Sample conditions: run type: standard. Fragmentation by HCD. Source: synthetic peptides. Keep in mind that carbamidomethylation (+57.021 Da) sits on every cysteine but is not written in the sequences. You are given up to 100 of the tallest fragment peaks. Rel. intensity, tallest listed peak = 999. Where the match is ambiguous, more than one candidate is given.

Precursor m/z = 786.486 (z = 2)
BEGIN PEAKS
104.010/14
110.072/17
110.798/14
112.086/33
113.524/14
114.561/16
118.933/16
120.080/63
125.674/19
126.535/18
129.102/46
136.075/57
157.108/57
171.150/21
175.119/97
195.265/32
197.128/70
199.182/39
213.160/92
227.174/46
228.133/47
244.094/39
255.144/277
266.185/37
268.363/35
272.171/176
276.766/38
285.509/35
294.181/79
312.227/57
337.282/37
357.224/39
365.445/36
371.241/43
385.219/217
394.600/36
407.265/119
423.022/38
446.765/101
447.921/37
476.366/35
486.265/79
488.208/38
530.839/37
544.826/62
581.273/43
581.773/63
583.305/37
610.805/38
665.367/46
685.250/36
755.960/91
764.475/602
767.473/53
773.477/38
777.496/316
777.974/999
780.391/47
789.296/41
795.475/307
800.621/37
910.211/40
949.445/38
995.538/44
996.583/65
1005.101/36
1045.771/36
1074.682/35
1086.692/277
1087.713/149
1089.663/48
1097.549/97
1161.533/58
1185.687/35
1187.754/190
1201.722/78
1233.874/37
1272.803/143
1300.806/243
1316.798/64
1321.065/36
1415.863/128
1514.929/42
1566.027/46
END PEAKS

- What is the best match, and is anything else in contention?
  RVETPVLPPVLVPR - 0.99

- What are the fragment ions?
  112.086 imm R-NH3; 157.108 y1-H2O; 175.119 y1; 197.128 PV internal; 213.160 VL internal; 255.144 y2-NH3; 272.171 y2; 294.181 PPV internal; 312.227 VLV internal; 357.224 a3; 371.241 y3; 385.219 b3; 407.265 PVLP internal; 446.765 b8 2+; 486.265 b4; 544.826 b10 2+; 665.367 b6-NH3; 767.473 a7; 777.496 y7; 777.974 precursor-NH3 2+; 795.475 b7; 1086.692 y10; 1187.754 y11; 1201.722 b11; 1272.803 a12; 1300.806 b12; 1316.798 y12; 1415.863 y13

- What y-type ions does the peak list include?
  y1, y2, y3, y7, y10, y11, y12 and y13.